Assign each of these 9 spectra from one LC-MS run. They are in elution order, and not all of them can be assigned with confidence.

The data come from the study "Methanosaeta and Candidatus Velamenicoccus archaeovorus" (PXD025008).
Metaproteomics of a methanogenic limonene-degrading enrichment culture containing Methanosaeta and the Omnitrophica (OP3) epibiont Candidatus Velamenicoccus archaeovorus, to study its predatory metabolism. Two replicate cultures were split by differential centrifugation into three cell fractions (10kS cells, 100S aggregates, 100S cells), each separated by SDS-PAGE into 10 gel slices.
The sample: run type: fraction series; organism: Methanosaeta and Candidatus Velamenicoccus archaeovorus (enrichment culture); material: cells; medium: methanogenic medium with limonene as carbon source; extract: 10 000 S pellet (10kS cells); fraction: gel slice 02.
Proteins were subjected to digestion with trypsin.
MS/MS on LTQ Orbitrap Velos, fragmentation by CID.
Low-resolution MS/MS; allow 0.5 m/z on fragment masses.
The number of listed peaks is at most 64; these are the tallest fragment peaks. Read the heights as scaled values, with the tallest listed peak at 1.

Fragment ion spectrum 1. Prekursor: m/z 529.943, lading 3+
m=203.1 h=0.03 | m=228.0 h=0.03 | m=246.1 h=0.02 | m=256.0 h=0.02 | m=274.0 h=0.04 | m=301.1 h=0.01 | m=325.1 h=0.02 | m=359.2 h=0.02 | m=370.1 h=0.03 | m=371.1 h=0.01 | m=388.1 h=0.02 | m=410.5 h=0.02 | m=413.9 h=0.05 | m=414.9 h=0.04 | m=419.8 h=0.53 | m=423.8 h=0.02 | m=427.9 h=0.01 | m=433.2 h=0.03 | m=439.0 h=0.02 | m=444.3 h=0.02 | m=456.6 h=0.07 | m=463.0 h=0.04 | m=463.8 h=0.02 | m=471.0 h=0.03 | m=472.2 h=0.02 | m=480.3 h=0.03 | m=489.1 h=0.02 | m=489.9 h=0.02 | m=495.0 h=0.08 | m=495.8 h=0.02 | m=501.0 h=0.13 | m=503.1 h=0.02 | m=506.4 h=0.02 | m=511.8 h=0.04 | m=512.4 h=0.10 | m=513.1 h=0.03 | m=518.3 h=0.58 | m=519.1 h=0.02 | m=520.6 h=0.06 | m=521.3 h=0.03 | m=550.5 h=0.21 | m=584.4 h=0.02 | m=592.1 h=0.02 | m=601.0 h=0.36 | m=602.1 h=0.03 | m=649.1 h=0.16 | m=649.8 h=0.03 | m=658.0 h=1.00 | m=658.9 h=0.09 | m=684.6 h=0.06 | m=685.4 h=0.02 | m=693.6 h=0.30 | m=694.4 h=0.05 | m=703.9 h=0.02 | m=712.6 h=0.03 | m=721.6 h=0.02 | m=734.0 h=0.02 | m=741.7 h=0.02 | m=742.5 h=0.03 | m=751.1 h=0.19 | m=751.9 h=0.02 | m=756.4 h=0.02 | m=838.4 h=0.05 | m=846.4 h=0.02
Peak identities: 413.9 = y7^2, 550.5 = y9^2, 601.0 = y10^2, 658.0 = y11^2, 693.6 = y12^2, 751.1 = y13^2, 501.0 = y13^3, 203.1 = b2, 274.0 = b3, 489.1 = b5, 721.6 = b13^2, 649.1 = y11-H2O^2, 495.0 = y13-H2O^3
Candidate: SN(deam)ANTC(pam)VNQKPIVK
How sure: 0.95

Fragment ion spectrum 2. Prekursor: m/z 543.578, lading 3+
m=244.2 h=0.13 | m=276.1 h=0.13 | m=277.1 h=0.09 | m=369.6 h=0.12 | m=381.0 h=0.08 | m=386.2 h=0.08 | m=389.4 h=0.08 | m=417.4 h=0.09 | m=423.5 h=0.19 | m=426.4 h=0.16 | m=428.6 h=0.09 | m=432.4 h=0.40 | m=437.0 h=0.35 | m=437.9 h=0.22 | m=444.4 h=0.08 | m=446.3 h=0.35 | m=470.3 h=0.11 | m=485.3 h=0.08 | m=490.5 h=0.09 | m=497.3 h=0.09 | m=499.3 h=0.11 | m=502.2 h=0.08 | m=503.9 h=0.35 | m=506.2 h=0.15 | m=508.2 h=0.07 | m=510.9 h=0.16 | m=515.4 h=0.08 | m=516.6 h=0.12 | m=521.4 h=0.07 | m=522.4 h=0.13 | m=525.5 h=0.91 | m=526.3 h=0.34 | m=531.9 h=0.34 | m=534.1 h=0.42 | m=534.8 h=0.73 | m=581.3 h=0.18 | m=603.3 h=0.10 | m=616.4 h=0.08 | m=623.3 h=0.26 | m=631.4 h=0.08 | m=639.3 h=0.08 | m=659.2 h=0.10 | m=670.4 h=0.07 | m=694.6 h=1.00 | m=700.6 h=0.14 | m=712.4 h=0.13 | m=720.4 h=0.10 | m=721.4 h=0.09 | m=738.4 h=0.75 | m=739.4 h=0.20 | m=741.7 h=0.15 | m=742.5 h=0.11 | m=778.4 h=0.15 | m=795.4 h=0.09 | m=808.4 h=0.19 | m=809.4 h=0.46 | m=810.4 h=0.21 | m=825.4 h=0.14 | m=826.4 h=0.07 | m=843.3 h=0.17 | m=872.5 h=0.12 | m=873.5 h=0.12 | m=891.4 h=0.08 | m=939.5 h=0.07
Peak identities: 389.4 = y3, 623.3 = y5, 738.4 = y6, 426.4 = y7^2, 700.6 = y12^2, 631.4 = b6, 778.4 = b7, 891.4 = b8, 446.3 = b8^2, 503.9 = b9^2, 720.4 = y6-H2O, 739.4 = y6 iso1
Candidate: TKNN(deam)GDFLDSM(ox)NQK
How sure: 0.80
Other candidates: TKN(deam)NGDFLDSM(ox)NQK, 0.15

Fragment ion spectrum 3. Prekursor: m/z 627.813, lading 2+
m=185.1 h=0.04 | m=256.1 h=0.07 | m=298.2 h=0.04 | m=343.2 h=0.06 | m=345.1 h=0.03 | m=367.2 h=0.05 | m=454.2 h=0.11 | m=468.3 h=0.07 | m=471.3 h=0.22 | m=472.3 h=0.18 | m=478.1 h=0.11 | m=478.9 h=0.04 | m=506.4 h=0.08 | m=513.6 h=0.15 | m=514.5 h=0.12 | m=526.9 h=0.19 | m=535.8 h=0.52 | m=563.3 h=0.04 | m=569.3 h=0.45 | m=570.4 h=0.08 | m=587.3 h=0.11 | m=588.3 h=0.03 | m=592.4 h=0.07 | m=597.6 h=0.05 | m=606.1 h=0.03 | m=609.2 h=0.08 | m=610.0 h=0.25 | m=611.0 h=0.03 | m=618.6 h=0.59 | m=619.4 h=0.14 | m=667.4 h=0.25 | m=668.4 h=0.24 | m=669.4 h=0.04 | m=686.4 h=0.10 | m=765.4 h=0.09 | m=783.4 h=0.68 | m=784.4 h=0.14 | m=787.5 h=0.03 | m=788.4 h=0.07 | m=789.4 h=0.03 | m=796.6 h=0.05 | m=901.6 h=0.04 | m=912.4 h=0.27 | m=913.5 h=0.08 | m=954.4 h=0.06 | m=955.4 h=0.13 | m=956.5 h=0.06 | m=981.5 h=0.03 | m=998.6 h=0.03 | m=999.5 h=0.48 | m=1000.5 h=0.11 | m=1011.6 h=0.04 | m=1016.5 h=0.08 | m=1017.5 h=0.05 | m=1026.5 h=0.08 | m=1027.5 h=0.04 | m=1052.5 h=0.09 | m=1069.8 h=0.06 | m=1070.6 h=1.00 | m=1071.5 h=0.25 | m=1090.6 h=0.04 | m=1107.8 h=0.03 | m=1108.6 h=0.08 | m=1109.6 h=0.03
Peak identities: 367.2 = y3, 468.3 = y4, 569.3 = y5, 783.4 = y7, 912.4 = y8, 999.5 = y9, 1070.6 = y10, 535.8 = y10^2, 592.4 = y11^2, 185.1 = b2, 256.1 = b3, 343.2 = b4, 472.3 = b5, 587.3 = b6, 686.4 = b7, 787.5 = b8, 1108.6 = b11, 765.4 = y7-H2O, 981.5 = y9-H2O, 1052.5 = y10-H2O, 526.9 = y10-H2O^2, 454.2 = b5-H2O, 1090.6 = b11-H2O, 668.4 = y6 or b7-H2O, 618.6 = precursor-H2O^2, 570.4 = y5 iso1, 588.3 = b6 iso1, 784.4 = y7 iso1, 913.5 = y8 iso1, 1000.5 = y9 iso1, 1071.5 = y10 iso1, 1109.6 = b11 iso1
Candidate: AIASEN(deam)VTTGYK
How sure: 0.99

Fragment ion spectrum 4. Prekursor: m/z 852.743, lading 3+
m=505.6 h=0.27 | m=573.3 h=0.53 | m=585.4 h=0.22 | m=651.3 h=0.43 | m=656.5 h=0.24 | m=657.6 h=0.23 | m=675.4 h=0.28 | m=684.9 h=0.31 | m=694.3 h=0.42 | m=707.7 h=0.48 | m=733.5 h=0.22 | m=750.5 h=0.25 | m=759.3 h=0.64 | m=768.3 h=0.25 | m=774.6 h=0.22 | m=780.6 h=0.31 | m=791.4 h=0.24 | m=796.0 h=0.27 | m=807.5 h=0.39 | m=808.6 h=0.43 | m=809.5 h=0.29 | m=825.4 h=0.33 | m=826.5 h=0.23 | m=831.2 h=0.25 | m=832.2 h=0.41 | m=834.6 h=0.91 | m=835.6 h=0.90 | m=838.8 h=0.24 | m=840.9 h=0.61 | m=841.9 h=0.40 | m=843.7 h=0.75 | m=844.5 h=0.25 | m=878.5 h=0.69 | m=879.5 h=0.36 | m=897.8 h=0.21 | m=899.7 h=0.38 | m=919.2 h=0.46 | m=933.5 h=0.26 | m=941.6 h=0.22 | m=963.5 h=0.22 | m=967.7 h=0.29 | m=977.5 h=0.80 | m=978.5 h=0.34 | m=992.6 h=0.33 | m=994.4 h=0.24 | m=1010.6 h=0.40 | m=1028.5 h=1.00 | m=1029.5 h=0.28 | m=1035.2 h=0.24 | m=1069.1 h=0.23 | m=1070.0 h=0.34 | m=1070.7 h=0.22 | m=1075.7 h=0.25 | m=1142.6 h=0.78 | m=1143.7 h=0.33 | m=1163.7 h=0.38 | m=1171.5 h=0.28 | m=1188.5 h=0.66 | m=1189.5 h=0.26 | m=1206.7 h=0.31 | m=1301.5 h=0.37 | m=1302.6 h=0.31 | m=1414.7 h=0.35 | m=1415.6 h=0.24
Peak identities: 573.3 = y5, 759.3 = y7, 1028.5 = y10, 1142.6 = y11, 684.9 = y13^2, 1188.5 = b10, 1301.5 = b11, 651.3 = b11^2, 1414.7 = b12, 707.7 = b12^2, 899.7 = b16^2, 992.6 = b18^2, 1171.5 = b10-NH3, 1029.5 = y10 iso1, 1143.7 = y11 iso1, 1189.5 = b10 iso1, 1302.6 = b11 iso1, 1415.6 = b12 iso1
Candidate: YNYGYNQDAVLINPATGEPTAER
How sure: 0.90

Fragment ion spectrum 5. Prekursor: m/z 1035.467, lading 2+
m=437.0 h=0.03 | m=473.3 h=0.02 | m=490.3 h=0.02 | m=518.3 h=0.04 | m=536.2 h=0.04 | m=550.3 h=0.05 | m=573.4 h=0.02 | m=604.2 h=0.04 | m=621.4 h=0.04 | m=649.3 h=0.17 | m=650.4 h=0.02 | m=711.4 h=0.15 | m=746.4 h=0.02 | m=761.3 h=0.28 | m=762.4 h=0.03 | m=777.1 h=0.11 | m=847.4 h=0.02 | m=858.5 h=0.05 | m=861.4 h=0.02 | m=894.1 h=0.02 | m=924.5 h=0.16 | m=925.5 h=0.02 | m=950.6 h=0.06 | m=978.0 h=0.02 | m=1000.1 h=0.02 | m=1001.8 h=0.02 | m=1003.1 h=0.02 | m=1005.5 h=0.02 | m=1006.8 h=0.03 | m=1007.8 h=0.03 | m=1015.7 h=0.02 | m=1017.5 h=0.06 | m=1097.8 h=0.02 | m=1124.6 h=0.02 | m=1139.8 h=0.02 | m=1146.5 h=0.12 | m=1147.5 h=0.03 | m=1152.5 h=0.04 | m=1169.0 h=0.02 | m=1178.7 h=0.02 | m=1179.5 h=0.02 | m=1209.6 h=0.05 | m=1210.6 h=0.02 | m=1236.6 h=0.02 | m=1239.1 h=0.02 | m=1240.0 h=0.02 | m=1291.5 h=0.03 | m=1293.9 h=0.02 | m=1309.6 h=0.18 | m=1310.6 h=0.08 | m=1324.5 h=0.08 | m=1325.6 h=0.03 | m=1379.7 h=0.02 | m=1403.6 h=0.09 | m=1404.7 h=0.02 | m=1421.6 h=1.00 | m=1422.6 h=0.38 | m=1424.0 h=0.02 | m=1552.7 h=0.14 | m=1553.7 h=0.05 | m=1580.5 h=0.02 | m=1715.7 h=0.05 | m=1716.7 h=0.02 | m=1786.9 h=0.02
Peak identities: 761.3 = y6, 924.5 = y7, 1152.5 = y9, 1209.6 = y10, 1324.5 = y11, 1421.6 = y12, 711.4 = y12^2, 1552.7 = y13, 777.1 = y13^2, 1715.7 = y14, 858.5 = y14^2, 894.1 = y15^2, 950.6 = y16^2, 1000.1 = y17^2, 518.3 = b5, 649.3 = b6, 746.4 = b7, 1146.5 = b11, 1309.6 = b12, 1403.6 = y12-H2O, 1291.5 = b12-H2O, 621.4 = a6, 1005.5 = a10, 650.4 = b6 iso1, 762.4 = y6 iso1, 925.5 = y7 iso1, 1147.5 = b11 iso1, 1210.6 = y10 iso1, 1310.6 = b12 iso1, 1325.6 = y11 iso1, 1404.7 = y12-H2O iso1, 1422.6 = y12 iso1, 1553.7 = y13 iso1, 1716.7 = y14 iso1
Candidate: AVLAYMPN(deam)GDIYPC(pam)DEAR
How sure: 0.99

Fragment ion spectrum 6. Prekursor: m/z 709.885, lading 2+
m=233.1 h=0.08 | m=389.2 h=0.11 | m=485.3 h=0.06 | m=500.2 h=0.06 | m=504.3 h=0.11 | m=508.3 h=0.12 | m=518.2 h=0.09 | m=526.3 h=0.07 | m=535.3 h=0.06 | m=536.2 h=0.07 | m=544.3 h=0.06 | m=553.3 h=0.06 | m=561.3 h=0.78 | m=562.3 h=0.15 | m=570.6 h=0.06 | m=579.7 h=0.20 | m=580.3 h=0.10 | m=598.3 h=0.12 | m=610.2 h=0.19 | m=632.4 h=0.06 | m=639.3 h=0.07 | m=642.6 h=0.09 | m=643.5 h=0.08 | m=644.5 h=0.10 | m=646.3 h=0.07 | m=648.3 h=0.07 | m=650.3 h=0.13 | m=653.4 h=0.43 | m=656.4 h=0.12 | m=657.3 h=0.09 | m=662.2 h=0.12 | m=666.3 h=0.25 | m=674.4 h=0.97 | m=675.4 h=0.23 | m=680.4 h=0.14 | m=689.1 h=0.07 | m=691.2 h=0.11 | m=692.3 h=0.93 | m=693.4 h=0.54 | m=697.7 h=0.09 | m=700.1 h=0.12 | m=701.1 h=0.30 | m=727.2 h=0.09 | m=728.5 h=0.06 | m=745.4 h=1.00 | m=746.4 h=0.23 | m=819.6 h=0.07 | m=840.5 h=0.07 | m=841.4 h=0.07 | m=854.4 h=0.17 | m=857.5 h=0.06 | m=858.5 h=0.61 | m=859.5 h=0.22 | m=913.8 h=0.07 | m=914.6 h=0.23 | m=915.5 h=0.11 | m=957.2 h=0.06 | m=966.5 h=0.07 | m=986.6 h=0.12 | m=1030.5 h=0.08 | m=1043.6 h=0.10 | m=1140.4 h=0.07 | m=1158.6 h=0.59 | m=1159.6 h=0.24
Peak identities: 389.2 = y3, 504.3 = y4, 674.4 = y6, 745.4 = y7, 858.5 = y8, 986.6 = y9, 1043.6 = y10, 1158.6 = y11, 653.4 = y12^2, 915.5 = b9, 1030.5 = b10, 644.5 = y12-H2O^2, 233.1 = a2, 646.3 = a6, 561.3 = y5 or b5, 656.4 = b6-H2O or y6-H2O, 701.1 = precursor-H2O^2, 675.4 = y6 iso1, 746.4 = y7 iso1, 859.5 = y8 iso1, 1159.6 = y11 iso1
Candidate: LFN(deam)GQLALGDTIR
How sure: 0.95

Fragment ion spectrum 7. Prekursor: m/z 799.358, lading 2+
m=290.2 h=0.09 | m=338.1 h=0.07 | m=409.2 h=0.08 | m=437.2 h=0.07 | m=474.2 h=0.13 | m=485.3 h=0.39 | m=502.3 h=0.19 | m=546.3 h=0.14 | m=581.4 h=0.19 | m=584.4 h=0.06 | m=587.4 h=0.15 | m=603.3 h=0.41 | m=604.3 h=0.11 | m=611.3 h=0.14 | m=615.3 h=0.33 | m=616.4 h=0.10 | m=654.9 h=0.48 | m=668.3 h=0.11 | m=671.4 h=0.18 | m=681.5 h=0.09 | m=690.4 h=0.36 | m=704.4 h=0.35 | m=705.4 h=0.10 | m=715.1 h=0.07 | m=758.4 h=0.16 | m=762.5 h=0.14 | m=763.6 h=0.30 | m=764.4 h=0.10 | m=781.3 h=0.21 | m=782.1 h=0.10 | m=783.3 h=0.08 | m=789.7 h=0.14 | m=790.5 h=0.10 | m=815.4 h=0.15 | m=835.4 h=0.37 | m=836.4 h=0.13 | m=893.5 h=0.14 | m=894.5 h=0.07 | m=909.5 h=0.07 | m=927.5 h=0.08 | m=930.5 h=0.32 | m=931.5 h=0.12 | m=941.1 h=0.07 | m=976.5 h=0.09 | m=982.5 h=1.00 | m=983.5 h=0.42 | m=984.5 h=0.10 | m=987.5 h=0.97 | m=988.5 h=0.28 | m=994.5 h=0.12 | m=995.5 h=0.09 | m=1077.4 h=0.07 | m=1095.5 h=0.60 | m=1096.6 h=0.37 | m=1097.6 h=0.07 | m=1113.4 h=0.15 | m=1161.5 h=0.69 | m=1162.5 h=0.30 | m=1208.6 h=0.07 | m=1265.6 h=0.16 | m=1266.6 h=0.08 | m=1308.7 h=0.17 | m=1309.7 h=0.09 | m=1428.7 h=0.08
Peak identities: 338.1 = y2, 485.3 = y3, 584.4 = y4, 671.4 = y5, 758.4 = y6, 815.4 = y7, 930.5 = y8, 987.5 = y9, 1161.5 = y10, 581.4 = y10^2, 1308.7 = y11, 654.9 = y11^2, 690.4 = y12^2, 290.2 = b3, 437.2 = b4, 611.3 = b5, 668.3 = b6, 927.5 = b9, 1113.4 = b11, 909.5 = b9-H2O, 1095.5 = b11-H2O, 409.2 = a4, 790.5 = precursor-H2O^2, 931.5 = y8 iso1, 988.5 = y9 iso1, 1096.6 = b11-H2O iso1, 1162.5 = y10 iso1, 1309.7 = y11 iso1
Candidate: AFAFC(pam)GN(deam)GSSVFYR
How sure: 0.99

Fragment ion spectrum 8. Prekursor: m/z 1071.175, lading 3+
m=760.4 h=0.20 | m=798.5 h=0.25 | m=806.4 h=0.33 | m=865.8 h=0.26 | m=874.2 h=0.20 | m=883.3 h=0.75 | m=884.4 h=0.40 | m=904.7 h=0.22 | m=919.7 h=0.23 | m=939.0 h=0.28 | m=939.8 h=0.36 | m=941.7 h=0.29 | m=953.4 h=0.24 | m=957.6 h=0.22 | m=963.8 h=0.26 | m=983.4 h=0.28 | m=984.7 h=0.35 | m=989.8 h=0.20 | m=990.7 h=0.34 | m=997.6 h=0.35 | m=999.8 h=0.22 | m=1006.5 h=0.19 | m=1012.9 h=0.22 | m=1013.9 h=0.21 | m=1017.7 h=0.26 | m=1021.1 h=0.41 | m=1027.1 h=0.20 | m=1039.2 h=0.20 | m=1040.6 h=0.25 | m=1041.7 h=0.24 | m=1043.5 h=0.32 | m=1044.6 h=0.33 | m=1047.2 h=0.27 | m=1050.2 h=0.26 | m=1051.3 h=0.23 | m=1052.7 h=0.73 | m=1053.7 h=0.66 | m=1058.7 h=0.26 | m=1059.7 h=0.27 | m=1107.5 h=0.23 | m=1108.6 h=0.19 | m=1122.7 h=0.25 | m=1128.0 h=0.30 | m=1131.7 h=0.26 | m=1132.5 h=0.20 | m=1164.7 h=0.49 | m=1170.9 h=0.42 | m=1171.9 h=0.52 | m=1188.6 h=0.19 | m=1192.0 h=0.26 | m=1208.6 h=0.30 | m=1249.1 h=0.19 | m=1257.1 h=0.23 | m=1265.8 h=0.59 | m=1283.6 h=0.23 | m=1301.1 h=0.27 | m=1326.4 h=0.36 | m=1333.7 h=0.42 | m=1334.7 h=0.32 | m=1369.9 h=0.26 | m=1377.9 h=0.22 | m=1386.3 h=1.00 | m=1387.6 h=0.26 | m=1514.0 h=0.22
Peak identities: 1333.7 = y10, 953.4 = y15^2, 798.5 = b7, 984.7 = b9, 1131.7 = b10, 939.0 = b16^2, 1107.5 = b18^2, 1386.3 = b23^2, 1170.9 = y9 or y18^2, 1132.5 = b10 iso1, 1334.7 = y10 iso1
Candidate: RQELSAIADFC(pam)TENNIYC(pam)ISDEIYEK isolated at M+2
How sure: 0.35
Other candidates: RQELSAIADFC(pam)TEN(deam)NIYC(pam)ISDEIYEK isolated at M+1, 0.30; RQELSAIADFC(pam)TENN(deam)IYC(pam)ISDEIYEK isolated at M+1, 0.15

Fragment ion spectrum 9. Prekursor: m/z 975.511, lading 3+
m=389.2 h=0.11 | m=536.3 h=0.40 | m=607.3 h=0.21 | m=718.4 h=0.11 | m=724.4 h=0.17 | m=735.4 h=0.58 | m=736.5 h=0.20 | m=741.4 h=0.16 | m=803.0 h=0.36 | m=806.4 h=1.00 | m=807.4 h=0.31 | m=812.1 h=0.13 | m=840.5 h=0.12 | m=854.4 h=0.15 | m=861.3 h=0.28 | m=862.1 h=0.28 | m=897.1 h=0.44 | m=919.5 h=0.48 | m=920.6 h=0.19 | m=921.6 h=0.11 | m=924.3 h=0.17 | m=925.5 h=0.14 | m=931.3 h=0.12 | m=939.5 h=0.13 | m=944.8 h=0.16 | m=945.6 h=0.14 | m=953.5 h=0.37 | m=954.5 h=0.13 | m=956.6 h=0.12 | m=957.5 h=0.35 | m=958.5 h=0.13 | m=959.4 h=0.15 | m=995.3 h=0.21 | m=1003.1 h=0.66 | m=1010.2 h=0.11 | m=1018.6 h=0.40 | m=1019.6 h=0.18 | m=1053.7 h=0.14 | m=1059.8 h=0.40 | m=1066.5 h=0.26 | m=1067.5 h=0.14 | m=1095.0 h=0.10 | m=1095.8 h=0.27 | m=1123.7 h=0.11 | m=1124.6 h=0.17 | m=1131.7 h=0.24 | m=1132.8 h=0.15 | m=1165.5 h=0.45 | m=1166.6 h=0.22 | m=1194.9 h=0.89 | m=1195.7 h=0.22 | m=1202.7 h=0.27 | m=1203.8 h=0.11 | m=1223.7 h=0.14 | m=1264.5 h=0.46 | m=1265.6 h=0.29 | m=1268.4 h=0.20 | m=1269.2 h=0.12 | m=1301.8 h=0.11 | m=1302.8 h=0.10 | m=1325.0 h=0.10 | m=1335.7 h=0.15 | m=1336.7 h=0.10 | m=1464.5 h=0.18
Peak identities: 389.2 = y3, 536.3 = y4, 607.3 = y5, 735.4 = y6, 806.4 = y7, 919.5 = y8, 1018.6 = y9, 1131.7 = y10, 1202.7 = y11, 1301.8 = y12, 924.3 = b8, 995.3 = b9, 1066.5 = b10, 1165.5 = b11, 1264.5 = b12, 1335.7 = b13, 1464.5 = b14, 812.1 = b16^2, 861.3 = b17^2, 897.1 = b18^2, 953.5 = b19^2, 1003.1 = b20^2, 1059.8 = b21^2, 1095.0 = b22^2, 1194.9 = b24^2, 1268.4 = b25^2, 803.0 = b16-H2O^2, 736.5 = y6 iso1, 807.4 = y7 iso1, 920.6 = y8 iso1, 1019.6 = y9 iso1, 1067.5 = b10 iso1, 1132.8 = y10 iso1, 1166.6 = b11 iso1, 1203.8 = y11 iso1, 1265.6 = b12 iso1, 1302.8 = y12 iso1, 1336.7 = b13 iso1
Candidate: YDTC(pam)AVEAAAVVAESAVAIVLAQAFLEK isolated at M+1
How sure: 0.99